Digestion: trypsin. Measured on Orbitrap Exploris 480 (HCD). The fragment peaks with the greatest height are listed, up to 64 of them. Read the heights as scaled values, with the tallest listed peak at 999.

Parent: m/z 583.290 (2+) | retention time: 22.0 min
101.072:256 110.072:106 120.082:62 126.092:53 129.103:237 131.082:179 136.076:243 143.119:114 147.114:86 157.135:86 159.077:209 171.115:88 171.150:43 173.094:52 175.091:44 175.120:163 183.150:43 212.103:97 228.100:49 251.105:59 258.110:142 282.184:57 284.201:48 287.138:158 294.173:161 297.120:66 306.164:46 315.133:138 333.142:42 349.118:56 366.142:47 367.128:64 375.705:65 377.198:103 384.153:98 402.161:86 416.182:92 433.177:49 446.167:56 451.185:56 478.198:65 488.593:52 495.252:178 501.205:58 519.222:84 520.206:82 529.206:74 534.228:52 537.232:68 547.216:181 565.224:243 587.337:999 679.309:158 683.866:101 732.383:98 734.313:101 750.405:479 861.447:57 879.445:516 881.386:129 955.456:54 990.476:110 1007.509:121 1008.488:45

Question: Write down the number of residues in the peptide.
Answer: Peptide length = 10 residues.

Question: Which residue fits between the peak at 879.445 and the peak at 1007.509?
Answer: With a residue mass of 128.059, glutamine (Q) matches the gap of 128.064.

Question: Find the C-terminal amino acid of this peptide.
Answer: Arginine (R).

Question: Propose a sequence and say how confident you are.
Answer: SAQEYPIAMR (very high, 99%)

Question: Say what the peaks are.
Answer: imm. Q 101.072 | a2 131.082 | imm. Y 136.076 | b2 159.077 | y1 175.120 | int. QE 258.110 | int. PIA 282.184 | b3 287.138 | y5^2 294.173 | y2 306.164 | y6^2 375.705 | y3 377.198 | b4 416.182 | y8-H2O^2 495.252 | y5 587.337 | y6 750.405 | y7-H2O 861.447 | y7 879.445 | y8-NH3 990.476 | y8 1007.509

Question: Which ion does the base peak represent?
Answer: Assignment for m/z 587.337: y5, i.e. the last 5 residues (PIAMR), charge 1+.

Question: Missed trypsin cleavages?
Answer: Zero missed sites.